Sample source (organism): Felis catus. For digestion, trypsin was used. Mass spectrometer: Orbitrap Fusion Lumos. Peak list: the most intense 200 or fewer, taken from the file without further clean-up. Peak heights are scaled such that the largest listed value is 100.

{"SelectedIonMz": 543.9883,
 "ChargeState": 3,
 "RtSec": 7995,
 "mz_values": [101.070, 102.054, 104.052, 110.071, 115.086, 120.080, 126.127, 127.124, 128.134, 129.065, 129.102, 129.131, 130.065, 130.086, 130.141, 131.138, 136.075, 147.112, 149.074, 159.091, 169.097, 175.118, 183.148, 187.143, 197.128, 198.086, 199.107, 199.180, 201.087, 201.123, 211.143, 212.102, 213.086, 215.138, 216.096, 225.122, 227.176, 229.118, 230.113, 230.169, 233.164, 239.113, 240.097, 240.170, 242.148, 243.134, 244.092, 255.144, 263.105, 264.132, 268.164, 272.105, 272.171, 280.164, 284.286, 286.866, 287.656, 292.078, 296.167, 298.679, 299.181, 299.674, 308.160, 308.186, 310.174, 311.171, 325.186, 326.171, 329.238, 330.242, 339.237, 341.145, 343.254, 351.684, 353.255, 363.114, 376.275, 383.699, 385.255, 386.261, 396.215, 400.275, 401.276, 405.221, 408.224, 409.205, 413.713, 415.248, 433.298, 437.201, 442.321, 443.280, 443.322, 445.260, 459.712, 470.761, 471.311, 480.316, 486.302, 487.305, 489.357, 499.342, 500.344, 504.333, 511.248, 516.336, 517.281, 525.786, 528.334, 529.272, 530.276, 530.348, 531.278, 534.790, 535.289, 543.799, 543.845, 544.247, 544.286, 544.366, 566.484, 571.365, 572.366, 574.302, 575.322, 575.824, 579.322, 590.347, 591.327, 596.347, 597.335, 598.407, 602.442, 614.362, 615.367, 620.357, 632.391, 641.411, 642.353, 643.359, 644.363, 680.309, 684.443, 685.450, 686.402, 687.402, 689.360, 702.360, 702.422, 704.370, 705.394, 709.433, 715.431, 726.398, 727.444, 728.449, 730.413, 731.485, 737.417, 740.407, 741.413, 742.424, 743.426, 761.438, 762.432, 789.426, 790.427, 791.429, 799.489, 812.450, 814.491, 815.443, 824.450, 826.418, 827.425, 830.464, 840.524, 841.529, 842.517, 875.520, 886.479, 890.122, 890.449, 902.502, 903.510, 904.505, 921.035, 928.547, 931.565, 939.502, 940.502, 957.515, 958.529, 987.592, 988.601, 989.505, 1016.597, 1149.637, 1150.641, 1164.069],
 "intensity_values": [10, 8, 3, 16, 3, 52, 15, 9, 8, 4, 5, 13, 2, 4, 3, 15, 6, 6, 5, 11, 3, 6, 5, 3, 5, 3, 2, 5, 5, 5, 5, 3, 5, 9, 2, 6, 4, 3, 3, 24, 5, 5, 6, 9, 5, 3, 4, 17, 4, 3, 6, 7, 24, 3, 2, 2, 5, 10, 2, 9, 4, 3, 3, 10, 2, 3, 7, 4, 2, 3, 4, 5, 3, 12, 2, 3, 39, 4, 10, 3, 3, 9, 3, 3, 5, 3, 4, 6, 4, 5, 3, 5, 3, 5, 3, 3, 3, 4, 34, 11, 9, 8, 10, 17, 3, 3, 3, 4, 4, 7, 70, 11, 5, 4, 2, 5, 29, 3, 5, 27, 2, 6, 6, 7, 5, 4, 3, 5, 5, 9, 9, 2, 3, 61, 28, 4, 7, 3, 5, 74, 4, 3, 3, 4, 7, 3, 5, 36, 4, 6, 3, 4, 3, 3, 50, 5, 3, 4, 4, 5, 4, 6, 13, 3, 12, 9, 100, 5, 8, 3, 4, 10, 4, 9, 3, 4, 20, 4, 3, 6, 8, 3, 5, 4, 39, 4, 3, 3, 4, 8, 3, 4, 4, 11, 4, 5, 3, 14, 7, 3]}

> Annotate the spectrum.
| m/z | ion |
|---|---|
| 175.118 | y1 |
| 272.171 | y2 |
| 385.255 | y3 |
| 486.302 | y4 |
| 614.362 | y5 |
| 727.444 | y6 |
| 840.524 | y7 |
| 987.592 | y8 |
| 415.248 | b2 |
| 530.276 | b3 |
| 643.359 | b4 |
| 790.427 | b5 |
| 903.510 | b6 |
| 1016.597 | b7 |
| 255.144 | y2-NH3 |
| 596.347 | y5-H2O |
| 597.335 | y5-NH3 |
| 298.679 | y5-H2O^2+ |
| 709.433 | y6-H2O |
| 886.479 | b6-NH3 |
| 615.367 | a4 |
| 762.432 | a5 |
| 875.520 | a6 |
| 988.601 | a7 |
| 183.148 | int. IP-CO |
| 187.143 | int. TI-CO |
| 197.128 | int. TI-H2O |
| 199.180 | int. II-CO |
| 201.123 | int. DI-CO |
| 211.143 | int. IP |
| 212.102 | int. QT-H2O |
| 215.138 | int. TI |
| 216.096 | int. QD-CO |
| 227.176 | int. II |
| 229.118 | int. DI |
| 230.113 | int. QT |
| 242.148 | int. IQ |
| 244.092 | int. QD |
| 101.070 | imm(Q) |
| 120.080 | imm(F) |
| 230.169 | cleaved tag |
| 126.127 | reporter ion |
| 127.124 | reporter ion |
| 128.134 | reporter ion |
| 129.131 | reporter ion |
| 130.141 | reporter ion |
| 131.138 | reporter ion |
| 299.181 | y5-H2O^2+ M+1 |
| 386.261 | y3 M+1 |
| 487.305 | y4 M+1 |
| 531.278 | b3 M+1 |
| 644.363 | b4 M+1 |
| 728.449 | y6 M+1 |
| 791.429 | b5 M+1 |
| 841.529 | y7 M+1 |
| 904.505 | b6 M+1 |

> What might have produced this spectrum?
(tmt)-GQDIFIIQTIPR (99%)

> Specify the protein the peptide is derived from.
Phosphoribosyl pyrophosphate synthetase associated protein 1 (PRPSAP1, A0ABI7Y9D8), residues 23 to 34.